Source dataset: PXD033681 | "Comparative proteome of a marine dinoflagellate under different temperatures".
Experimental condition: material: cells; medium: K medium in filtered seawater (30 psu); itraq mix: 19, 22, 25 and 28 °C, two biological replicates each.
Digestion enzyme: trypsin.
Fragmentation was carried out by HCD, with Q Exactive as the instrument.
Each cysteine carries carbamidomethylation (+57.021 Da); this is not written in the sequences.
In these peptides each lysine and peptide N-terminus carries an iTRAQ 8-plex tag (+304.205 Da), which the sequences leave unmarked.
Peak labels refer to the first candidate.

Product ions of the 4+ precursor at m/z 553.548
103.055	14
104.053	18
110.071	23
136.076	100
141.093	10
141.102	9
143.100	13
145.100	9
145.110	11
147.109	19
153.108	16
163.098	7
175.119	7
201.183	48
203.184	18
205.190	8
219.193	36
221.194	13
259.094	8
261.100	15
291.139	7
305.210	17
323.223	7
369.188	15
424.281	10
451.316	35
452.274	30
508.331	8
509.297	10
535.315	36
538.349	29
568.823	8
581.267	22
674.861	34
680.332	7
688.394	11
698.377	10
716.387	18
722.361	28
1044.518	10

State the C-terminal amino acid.
Lysine, symbol K.

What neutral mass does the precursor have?
2210.163 Da [(m/z − 1.00728) × 4].

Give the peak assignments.
451.32 = y1; 538.35 = y2; 568.82 = y7^2+; 674.86 = y9^2+; 452.27 = b1; 716.39 = b3; 722.36 = b9^2+; 535.32 = b2-18; 698.38 = b3-18; 424.28 = a1; 688.39 = a3; 369.19 = internal-PDR; 581.27 = internal-PDRPD; 680.33 = internal-PDRPDV; 104.05 = Imm-M; 136.08 = Imm-Y; 305.21 = cleaved tag

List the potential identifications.
FTYFPDRPDVMSK - secure

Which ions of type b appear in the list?
b1, b3 and b9.

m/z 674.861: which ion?
The peak at m/z 674.861 comes from y9^2+, that is, the last 9 residues (PDRPDVMSK), charge 2+.

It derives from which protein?
Aminopeptidase N (PCOR1329_LOCUS81230, A0ABN9XZG9, Prorocentrum cordatum), residues 143 to 155.